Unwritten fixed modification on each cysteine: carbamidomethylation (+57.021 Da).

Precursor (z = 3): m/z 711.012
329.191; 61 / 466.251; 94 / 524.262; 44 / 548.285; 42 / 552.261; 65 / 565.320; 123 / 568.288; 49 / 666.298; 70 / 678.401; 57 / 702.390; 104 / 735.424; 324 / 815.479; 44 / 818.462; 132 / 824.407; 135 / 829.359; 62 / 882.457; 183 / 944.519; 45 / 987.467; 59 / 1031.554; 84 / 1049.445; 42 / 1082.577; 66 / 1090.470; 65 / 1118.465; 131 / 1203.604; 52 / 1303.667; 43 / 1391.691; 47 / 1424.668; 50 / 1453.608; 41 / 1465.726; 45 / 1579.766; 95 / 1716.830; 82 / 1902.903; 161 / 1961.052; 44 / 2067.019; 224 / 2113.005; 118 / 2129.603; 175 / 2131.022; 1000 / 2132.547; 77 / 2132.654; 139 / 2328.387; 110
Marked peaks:
y3 329.19
y4 466.25
a4 524.26
y5-NH3 548.29
b4 552.26
y5 565.32
b5 666.30
y6 678.40
y7 735.42
y8-CH4SO 818.46
b6 829.36
y8 882.46
b8 1049.45
y10 1082.58
b9-H2O 1118.47
b12 1453.61
y13 1465.73
y14 1579.77
y15 1716.83
y16 1902.90
parent 2131.02
Proposed peptide: IDWHNYGYSIM[Oxidation]GLVHGPR 0.99
Calculated monoisotopic mass: 2130.0105 Da | Backbone bonds with an ion: 12 of 17 | Neutral mass: 2130.014 Da | Cleavage: one end was not made by the enzyme

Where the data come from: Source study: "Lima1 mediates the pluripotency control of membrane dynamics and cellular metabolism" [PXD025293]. The sample material stems from Mus musculus. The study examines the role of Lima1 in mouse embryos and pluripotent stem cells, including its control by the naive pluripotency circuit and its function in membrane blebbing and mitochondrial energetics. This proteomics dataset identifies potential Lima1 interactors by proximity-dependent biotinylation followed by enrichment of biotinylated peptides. Recorded for this sample: treatment: proximity-dependent biotinylation of Lima1 interactors; extract: anti-biotin antibody enrichment of biotinylated peptides. The protease used was trypsin. Spectrometer: timsTOF Pro. The peak lists were processed by MaxQuant, which moves fragments of known charge to their 1+ m/z.